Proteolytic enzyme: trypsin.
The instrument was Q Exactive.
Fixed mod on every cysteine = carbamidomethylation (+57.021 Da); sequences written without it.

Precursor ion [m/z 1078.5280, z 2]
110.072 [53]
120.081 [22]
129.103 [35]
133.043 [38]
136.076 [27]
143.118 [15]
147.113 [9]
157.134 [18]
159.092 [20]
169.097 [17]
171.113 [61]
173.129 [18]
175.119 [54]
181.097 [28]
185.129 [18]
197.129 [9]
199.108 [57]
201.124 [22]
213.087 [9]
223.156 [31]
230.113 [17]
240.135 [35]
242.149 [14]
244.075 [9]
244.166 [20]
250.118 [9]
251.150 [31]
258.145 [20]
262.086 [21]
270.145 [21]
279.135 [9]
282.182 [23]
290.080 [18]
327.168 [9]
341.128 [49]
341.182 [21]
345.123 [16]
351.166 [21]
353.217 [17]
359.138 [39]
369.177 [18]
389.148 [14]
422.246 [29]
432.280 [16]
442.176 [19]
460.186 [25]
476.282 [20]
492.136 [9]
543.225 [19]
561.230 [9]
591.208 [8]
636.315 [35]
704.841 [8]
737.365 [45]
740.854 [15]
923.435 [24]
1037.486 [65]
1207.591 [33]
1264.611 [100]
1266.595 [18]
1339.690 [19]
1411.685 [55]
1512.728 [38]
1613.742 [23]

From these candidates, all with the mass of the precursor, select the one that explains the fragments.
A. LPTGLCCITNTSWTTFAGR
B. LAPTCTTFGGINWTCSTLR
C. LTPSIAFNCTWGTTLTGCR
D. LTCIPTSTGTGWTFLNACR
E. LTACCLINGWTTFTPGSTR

B, sequence LAPTCTTFGGINWTCSTLR. Matched b and y ions stand at 1 for A, 12 for B, 1 for C, 1 for D and 1 for E.

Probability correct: 90%
Peak annotations:
- y1, 175.119
- y4, 476.282
- y5, 636.315
- y6, 737.365
- y7, 923.435
- y8, 1037.486
- y10, 1207.591
- y11, 1264.611
- y12, 1411.685
- y13, 1512.728
- b2, 185.129
- b3, 282.182
- a2, 157.134
- internal-APT, 270.145
- internal-PTC-H2O, 341.128
- internal-PTC, 359.138
- internal-PTCT, 460.186
- immonium F, 120.081
- immonium C(cam), 133.043
- immonium W, 159.092